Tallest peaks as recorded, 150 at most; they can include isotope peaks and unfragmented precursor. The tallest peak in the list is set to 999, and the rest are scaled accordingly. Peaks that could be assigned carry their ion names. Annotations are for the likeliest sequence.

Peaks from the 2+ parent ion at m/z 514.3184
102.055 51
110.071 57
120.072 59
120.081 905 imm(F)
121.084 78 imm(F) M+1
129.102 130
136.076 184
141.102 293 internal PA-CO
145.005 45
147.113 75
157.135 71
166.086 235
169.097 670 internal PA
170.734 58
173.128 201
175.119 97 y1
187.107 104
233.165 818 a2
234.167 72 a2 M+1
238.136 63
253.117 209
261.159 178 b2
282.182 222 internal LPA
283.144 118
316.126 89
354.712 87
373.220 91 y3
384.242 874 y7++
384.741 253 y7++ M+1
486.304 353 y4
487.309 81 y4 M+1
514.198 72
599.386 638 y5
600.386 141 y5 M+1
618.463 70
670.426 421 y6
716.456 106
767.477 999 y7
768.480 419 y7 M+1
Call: FLPALLTPR
Assignment confidence: high
Chemical formula: C50H82N12O11
Monoisotopic mass: 1026.6226 Da
Precursor error: -0.3 ppm
Share of listed intensity explained: 78%
Bond coverage: 6 of 8
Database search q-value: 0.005
Observed mass: 1026.622 Da
Residues whose order the peaks leave open: F1-L2, T7-P8

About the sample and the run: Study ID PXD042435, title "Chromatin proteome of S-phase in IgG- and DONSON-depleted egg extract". The sample was obtained from Xenopus laevis. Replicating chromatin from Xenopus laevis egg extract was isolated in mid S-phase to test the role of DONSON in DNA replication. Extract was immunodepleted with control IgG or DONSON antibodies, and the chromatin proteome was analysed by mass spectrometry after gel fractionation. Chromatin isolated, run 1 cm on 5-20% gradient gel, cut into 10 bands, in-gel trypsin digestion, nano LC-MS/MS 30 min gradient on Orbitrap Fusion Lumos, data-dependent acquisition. The sample: material: egg extract replicating chromatin; fraction: band 05. Protease: trypsin. Instrument for these spectra: Orbitrap Fusion Lumos.